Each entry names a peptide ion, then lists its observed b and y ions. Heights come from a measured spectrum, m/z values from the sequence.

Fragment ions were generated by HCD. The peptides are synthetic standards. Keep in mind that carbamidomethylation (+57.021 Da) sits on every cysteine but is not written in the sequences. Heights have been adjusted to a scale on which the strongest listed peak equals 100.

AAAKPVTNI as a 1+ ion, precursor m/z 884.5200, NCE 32
342.214	10	b4
347.193	21	y3
439.266	11	b5
538.335	13	b6
543.314	100	y5
671.409	15	y6

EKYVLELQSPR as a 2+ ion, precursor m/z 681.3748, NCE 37
175.119	8	y1
258.145	24	b2
272.172	13	y2
317.184	1	b5++
359.204	13	y3
421.208	42	b3
487.262	16	y4
520.277	8	b4
600.346	47	y5
616.854	2	y10++
633.361	2	b5
729.389	53	y6
762.403	1	b6
842.473	100	y7
941.541	69	y8
1104.605	76	y9

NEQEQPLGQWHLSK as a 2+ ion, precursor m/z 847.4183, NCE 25
147.113	4	y1
234.145	14	y2
244.093	9	b2
347.229	9	y3
372.151	20	b3
484.288	9	y4
501.194	26	b4
533.296	1	y9++
597.325	1	y10++
629.253	27	b5
661.846	1	y11++
670.367	11	y5
725.875	16	y12++
730.849	1	b12++
774.365	4	b13++
790.397	6	y13++
798.426	4	y6
839.389	33	b7
855.447	20	y7
968.531	5	y8
1024.469	3	b9
1065.584	100	y9
1193.643	13	y10
1210.549	1	b10
1322.685	12	y11
1347.608	5	b11
1460.692	4	b12
1547.724	1	b13

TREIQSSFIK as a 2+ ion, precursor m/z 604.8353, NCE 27
147.113	61	y1
258.156	1	b2
260.197	35	y2
387.199	2	b3
401.706	9	b7++
407.265	8	y3
475.241	8	b8++
494.297	4	y4
500.283	5	b4
531.783	2	b9++
581.329	10	y5
628.341	12	b5
709.388	6	y6
715.373	6	b6
802.405	27	b7
822.472	4	y7
949.474	100	b8
951.515	9	y8
1062.558	70	b9

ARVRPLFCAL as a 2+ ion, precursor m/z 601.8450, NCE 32
132.102	96	y1
203.139	50	y2
363.170	33	y3
420.764	29	b7++
483.315	25	b4
488.276	51	y8++
500.779	53	b8++
536.298	60	b9++
566.326	17	y9++
720.375	49	y6
876.476	100	y7
975.544	56	y8

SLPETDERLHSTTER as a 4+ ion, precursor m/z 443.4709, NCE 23
175.119	1	y1
201.123	8	b2
376.863	8	y9+++
405.209	1	y3
422.220	1	y7++
448.888	1	y11+++
491.902	1	y12+++
500.270	1	y8++
506.257	1	y4
524.253	100	y13+++
564.791	5	y9++
593.289	1	y5
622.305	1	y10++
672.829	10	y11++
737.350	6	y12++

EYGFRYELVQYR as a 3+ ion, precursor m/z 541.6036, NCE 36
175.119	25	y1
283.158	1	y4++
293.113	4	b2
327.156	1	b5++
338.182	19	y2
466.241	71	y3
563.804	13	y8++
565.309	54	y4
637.338	12	y9++
653.304	13	b5
665.849	100	y10++
678.393	33	y5
747.380	13	y11++
807.436	10	y6
816.367	2	b6
945.410	3	b7
970.499	13	y7
1058.494	1	b8
1157.563	2	b9

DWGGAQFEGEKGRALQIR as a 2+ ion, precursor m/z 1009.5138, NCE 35
175.119	48	y1
288.203	5	y2
302.114	7	b2
359.135	4	b3
416.156	7	b4
416.262	4	y3
487.194	11	b5
529.346	5	y4
564.336	31	y10++
600.383	9	y5
615.252	4	b6
628.857	3	y11++
702.391	4	y12++
756.484	1	y6
762.321	3	b7
766.421	3	y13++
801.939	3	y14++
813.505	1	y7
830.450	4	y15++
858.961	9	y16++
865.916	1	b16++
941.600	7	y8
952.000	100	y17++
1127.664	3	y10

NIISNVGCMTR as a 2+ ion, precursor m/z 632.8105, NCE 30
175.119	6	y1
228.134	50	b2
276.167	2	y2
341.218	13	b3
428.250	2	b4
567.238	2	y4
624.259	42	y5
723.328	11	y6
837.371	23	y7
924.403	100	y8
1037.487	98	y9